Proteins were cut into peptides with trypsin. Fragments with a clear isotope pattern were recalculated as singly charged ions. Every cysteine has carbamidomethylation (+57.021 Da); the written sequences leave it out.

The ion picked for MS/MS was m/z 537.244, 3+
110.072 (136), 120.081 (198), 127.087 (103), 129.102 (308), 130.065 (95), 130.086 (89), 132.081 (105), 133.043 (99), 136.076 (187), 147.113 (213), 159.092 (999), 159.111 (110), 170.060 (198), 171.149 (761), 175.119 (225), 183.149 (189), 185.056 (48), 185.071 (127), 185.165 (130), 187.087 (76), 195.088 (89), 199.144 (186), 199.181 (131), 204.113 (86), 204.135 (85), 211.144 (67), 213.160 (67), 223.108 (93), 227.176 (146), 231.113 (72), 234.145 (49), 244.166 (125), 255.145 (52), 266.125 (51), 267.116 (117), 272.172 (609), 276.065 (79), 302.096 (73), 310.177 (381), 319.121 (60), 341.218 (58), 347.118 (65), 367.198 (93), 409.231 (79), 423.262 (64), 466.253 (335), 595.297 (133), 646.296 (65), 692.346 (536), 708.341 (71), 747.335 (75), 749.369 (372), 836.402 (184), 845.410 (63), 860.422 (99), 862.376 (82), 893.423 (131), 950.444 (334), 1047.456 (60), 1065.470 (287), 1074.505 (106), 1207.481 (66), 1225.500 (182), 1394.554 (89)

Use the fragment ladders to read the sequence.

The precursor, m/z 537.244 with charge state 3+, has neutral mass 1608.710 Da.

y-ion series, C-terminus onward, starting at 19.018 (water plus a proton):
y1 175.119: +156.101 = R
y2 272.172: +97.053 = P
y3 409.231: +137.059 = H
y4 466.253: +57.022 = G
y5 595.297: +129.044 = E
y6 692.346: +97.049 = P
y7 749.369: +57.023 = G
y8 836.402: +87.033 = S
y9 893.423: +57.021 = G
y10 950.444: +57.021 = G
y11 1065.470: +115.026 = D
y12 1225.500: +160.030 = C(+57.02)
Subtracting the last y ion from MH+: 384.22 = an unresolved gap

These singly charged ions give only part of the sequence: [384.22]CDGGSGPEGHPR.

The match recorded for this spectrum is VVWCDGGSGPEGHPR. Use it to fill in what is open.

VVW accounts for the 384.22 gap (calc. 384.216).
Calculated mass 1608.710 Da; observed 1608.710 Da.

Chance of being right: 99%
Interpreted peaks: 159.09 [Imm-W], 171.15 [a2], 272.17 [y2], 692.35 [y6], 749.37 [y7], 466.25 [y4], 950.44 [y10], 1065.47 [y11], 175.12 [y1], 199.14 [b2], 836.40 [y8], 1225.50 [y12], 110.07 [Imm-H], 595.30 [y5], 893.42 [y9], 133.04 [Imm-C(cam)], 1394.55 [y13-NH3], 195.09 [internal GH], 409.23 [y3], 276.07 [internal CD], 1207.48 [y12-H2O], 347.12 [internal WC], 319.12 [internal WC-CO], 1047.46 [y11-H2O], 255.15 [y2-NH3]